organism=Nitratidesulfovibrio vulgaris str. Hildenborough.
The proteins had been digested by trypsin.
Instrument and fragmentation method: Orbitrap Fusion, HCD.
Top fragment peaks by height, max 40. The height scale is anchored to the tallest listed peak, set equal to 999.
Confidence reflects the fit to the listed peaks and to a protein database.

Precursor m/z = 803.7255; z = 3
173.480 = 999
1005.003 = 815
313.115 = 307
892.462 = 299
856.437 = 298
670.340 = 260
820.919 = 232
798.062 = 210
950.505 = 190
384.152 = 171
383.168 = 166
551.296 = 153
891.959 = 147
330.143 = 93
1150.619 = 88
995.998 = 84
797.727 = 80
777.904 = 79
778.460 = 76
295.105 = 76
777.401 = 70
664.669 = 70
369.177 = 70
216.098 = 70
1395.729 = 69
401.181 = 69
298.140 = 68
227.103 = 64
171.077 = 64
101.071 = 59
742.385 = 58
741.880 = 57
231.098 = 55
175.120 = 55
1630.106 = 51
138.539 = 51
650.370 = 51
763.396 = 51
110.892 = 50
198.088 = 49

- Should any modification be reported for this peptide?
  Modifications to report: none.

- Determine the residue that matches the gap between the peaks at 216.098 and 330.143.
  Observed 114.045, residue mass 114.043, matched to asparagine (N).

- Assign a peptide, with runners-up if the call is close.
  QSNAPEAASASSGTSLGDKVTQFR
Confidence: 99%
Also possible: none

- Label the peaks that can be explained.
  101.071 (a1), 175.120 (y1), 198.088 (b2-H2O), 216.098 (b2), 227.103 (int. PE), 298.140 (int. APE), 313.115 (b3-NH3), 330.143 (b3), 369.177 (int. APEA), 383.168 (b4-H2O), 384.152 (b4-NH3), 401.181 (b4), 551.296 (y4), 650.370 (y5), 741.880 (y14++), 742.385 (y14++ M+1), 777.401 (y15++), 777.904 (y15++ M+1), 778.460 (y6), 797.727 (precursor-H2O+++), 798.062 (precursor-H2O+++ M+1), 820.919 (y16++), 856.437 (y17++), 891.959 (y18++), 892.462 (y18++ M+1), 950.505 (y8), 995.998 (y20-H2O++), 1005.003 (y20++), 1150.619 (y10), 1395.729 (y13)

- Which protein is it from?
  Protein translocase subunit SecE (secE, Q727D3), residues 5 to 28.

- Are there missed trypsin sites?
  Missed cleavage count: 1; located after K19.

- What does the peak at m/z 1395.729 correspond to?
  Assignment for m/z 1395.729: y13, i.e. the last 13 residues (SGTSLGDKVTQFR), charge 1+.

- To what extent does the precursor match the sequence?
  The expected m/z is 803.7262, making the error -0.9 ppm.